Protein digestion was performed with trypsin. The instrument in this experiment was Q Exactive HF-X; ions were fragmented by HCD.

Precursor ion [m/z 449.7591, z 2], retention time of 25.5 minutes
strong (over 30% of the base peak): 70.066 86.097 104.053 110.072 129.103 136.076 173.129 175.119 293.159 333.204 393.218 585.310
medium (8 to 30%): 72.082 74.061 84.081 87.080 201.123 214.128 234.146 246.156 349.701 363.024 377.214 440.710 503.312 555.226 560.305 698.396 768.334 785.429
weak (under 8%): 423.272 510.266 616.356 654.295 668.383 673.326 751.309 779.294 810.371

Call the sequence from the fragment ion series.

The precursor, m/z 449.7591 with charge state 2+, has neutral mass 897.504 Da.

y fragments, read from the C-terminus, starting with one water and one proton (19.018):
y1 175.119: +156.101 = R
y3 377.214: +202.095 = a gap that could be A + M, or C + V, or T + T
y5 585.310: +208.096 = a gap that could be A + H
y6 698.396: +113.086 = L/I
y7 785.429: +87.033 = S
Mass difference, last y ion to MH+: 113.08 = L/I

Together the steps give LSL(208.096 Da)(202.095 Da)R, with each open stretch written as its mass. L = Leu or Ile.

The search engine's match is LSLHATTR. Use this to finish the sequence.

Gap 208.096 -> HA (208.096)
Gap 202.095 -> TT (202.095)
Calculated mass 897.503 Da; observed 897.504 Da.

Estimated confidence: secure
Matched peaks:
74.06: immonium T
86.10: immonium L/I
110.07: immonium H
173.13: a2
175.12: y1
201.12: b2
293.16: y5^2
349.70: y6^2
377.21: y3
393.22: y7^2
585.31: y5
698.40: y6
785.43: y7